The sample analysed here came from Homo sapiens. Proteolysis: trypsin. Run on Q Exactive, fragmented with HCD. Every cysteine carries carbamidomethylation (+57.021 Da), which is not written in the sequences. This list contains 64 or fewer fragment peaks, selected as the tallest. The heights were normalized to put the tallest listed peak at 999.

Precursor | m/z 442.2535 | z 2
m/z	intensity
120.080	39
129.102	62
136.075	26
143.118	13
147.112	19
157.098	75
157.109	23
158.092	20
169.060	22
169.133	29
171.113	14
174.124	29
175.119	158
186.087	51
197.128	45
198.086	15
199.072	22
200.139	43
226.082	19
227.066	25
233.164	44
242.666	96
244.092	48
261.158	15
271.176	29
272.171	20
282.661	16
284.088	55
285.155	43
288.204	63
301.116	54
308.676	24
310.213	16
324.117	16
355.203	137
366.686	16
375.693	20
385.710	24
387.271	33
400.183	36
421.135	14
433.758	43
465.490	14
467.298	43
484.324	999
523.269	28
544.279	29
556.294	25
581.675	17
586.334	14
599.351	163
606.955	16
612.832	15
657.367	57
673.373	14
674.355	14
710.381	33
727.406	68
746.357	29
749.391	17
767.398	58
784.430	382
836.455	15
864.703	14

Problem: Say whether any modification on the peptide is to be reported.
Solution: None.

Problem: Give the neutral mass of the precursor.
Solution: 882.492 Da, the result of (m/z minus 1.00728) times 2.

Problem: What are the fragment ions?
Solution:
- a2, 129.102
- b2, 157.098
- y1-H2O, 157.109
- y1-NH3, 158.092
- int. PV-CO, 169.133
- y1, 175.119
- int. GQ, 186.087
- int. PV, 197.128
- y4++, 242.666
- int. QD, 244.092
- y2-NH3, 271.176
- b3, 285.155
- y2, 288.204
- int. GQD, 301.116
- int. PVL, 310.213
- y6-H2O++, 355.203
- y3, 387.271
- b4, 400.183
- y4-NH3, 467.298
- y4, 484.324
- y5, 599.351
- y6-NH3, 710.381
- y6, 727.406
- y7-NH3, 767.398
- y7, 784.430

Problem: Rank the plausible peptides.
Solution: VGQDPVLR
Match confidence: 0.99

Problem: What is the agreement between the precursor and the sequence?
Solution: theoretical_mz=442.2534; error=+0.1 ppm.

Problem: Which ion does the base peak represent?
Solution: The signal at m/z 484.324 corresponds to y4, namely the last 4 residues (PVLR), charge 1+.